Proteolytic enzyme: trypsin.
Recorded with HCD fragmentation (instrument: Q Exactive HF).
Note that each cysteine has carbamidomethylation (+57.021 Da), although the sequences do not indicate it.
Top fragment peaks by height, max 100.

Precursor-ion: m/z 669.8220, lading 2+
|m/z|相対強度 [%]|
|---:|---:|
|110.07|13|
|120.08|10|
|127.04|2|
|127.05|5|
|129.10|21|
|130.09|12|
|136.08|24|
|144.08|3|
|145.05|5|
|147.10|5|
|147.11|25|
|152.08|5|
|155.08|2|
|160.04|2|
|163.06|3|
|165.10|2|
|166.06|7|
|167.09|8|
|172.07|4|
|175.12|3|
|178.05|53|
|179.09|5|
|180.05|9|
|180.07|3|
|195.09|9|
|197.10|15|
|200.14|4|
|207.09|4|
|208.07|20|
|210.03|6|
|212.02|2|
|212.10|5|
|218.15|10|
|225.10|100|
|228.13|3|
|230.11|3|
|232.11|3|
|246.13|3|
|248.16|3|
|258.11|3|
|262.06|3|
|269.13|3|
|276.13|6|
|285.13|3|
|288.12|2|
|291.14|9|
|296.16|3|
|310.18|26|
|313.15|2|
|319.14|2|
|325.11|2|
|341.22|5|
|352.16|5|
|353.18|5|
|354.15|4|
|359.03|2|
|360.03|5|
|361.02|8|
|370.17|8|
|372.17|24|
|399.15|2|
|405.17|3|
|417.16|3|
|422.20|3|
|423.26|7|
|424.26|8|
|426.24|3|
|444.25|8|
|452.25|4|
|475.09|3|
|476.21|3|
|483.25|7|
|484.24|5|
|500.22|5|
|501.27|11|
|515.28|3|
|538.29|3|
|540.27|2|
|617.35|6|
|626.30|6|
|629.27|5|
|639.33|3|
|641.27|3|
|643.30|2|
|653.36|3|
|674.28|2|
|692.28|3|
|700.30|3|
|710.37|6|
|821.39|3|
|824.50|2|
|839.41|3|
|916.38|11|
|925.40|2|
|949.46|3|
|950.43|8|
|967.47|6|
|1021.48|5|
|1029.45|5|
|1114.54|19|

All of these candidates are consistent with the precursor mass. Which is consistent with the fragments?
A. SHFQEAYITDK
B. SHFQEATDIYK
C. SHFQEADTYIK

The answer is B. Totals of matched b and y ions: 13 for A, 17 for B and 15 for C.

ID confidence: almost certain, 99%
Annotated peaks: 147.11 y1 +K, 310.18 y2 +Y, 423.26 y3 +I, 538.29 y4 +D, 639.33 y5 +T, 710.37 y6 +A, 839.41 y7 +E, 967.47 y8 +Q, 484.24 y8++, 1114.54 y9 +F, 626.30 y10++ +H, 225.10 b2 +SH, 372.17 b3 +F, 500.22 b4 +Q, 629.27 b5 +E, 700.30 b6 +A, 916.38 b8 +TD, 129.10 y1-H2O, 130.09 y1-NH3, 821.39 y7-H2O, 949.46 y8-H2O, 207.09 b2-H2O, 354.15 b3-H2O, 197.10 a2, 230.11 internal QE-CO, 258.11 internal QE, 276.13 internal FQ, 285.13 internal HF, 288.12 internal ATD, 405.17 internal FQE, 417.16 internal EATD, 476.21 internal FQEA, 110.07 Imm-H, 120.08 Imm-F, 136.08 Imm-Y